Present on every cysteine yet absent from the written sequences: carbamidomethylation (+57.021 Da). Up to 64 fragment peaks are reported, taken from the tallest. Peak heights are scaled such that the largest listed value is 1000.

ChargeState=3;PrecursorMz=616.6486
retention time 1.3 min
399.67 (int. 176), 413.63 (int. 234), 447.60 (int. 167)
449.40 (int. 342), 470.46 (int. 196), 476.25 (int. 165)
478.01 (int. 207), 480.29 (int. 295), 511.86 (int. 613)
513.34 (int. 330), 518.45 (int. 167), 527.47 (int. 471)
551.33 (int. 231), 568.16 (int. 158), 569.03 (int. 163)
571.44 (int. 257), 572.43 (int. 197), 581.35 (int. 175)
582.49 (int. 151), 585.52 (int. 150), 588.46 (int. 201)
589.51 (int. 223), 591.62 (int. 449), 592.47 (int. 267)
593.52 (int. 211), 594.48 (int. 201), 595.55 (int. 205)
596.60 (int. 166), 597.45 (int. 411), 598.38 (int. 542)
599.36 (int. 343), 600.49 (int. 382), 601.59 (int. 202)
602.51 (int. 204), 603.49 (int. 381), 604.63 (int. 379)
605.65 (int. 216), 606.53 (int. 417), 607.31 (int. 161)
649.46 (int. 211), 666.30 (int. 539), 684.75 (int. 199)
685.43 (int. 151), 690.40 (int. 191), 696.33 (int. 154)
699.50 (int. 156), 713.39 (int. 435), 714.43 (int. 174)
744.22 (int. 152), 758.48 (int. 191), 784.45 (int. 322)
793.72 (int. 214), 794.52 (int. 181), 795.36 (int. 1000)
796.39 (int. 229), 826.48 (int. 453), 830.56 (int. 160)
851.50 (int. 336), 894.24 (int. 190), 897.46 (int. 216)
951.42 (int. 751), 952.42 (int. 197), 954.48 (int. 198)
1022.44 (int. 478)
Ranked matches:
1. LDKDQLIAGVQ(deam)DAFADK (confidence 99%)
Molecular formula: C81H130N20O29
Monoisotopic mass: 1846.9313 Da
Matched intensity: 45%
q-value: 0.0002
Peak annotations:
399.67 (int. 176) "unknown", 413.63 (int. 234) "unknown", 447.60 (int. 167) "unknown"
449.40 (int. 342) "b(8)^2+", 470.46 (int. 196) "unknown", 476.25 (int. 165) "y(9)^2+"
478.01 (int. 207) "b(9)^2+", 480.29 (int. 295) "y(4)", 511.86 (int. 613) "y(10)^2+"
513.34 (int. 330) "unknown", 518.45 (int. 167) "b(10)-H2O^2+", 527.47 (int. 471) "b(10)^2+"
551.33 (int. 231) "y(5)", 568.16 (int. 158) "unknown", 569.03 (int. 163) "unknown"
571.44 (int. 257) "unknown", 572.43 (int. 197) "unknown", 581.35 (int. 175) "unknown"
582.49 (int. 151) "unknown", 585.52 (int. 150) "unknown", 588.46 (int. 201) "unknown"
589.51 (int. 223) "unknown", 591.62 (int. 449) "unknown", 592.47 (int. 267) "unknown"
593.52 (int. 211) "unknown", 594.48 (int. 201) "unknown", 595.55 (int. 205) "unknown"
596.60 (int. 166) "unknown", 597.45 (int. 411) "unknown", 598.38 (int. 542) "unknown"
599.36 (int. 343) "unknown", 600.49 (int. 382) "unknown", 601.59 (int. 202) "unknown"
602.51 (int. 204) "unknown", 603.49 (int. 381) "unknown", 604.63 (int. 379) "unknown"
605.65 (int. 216) "unknown", 606.53 (int. 417) "unknown", 607.31 (int. 161) "unknown"
649.46 (int. 211) "b(12)^2+", 666.30 (int. 539) "y(6)", 684.75 (int. 199) "unknown"
685.43 (int. 151) "unknown", 690.40 (int. 191) "unknown", 696.33 (int. 154) "b(6)-NH3"
699.50 (int. 156) "unknown", 713.39 (int. 435) "b(6)", 714.43 (int. 174) "b(6) isotope"
744.22 (int. 152) "unknown", 758.48 (int. 191) "b(14)^2+", 784.45 (int. 322) "unknown"
793.72 (int. 214) "unknown", 794.52 (int. 181) "unknown", 795.36 (int. 1000) "y(7)"
796.39 (int. 229) "y(7) isotope", 826.48 (int. 453) "b(7)", 830.56 (int. 160) "unknown"
851.50 (int. 336) "b(16)^2+", 894.24 (int. 190) "unknown", 897.46 (int. 216) "b(8)"
951.42 (int. 751) "y(9)", 952.42 (int. 197) "y(9) isotope", 954.48 (int. 198) "b(9)"
1022.44 (int. 478) "y(10)"

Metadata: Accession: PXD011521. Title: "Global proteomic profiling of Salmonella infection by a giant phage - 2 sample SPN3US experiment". Protease: trypsin. The experiment used LTQ Orbitrap Velos as its mass spectrometer. The fragment scans are low resolution (about ±0.5 m/z).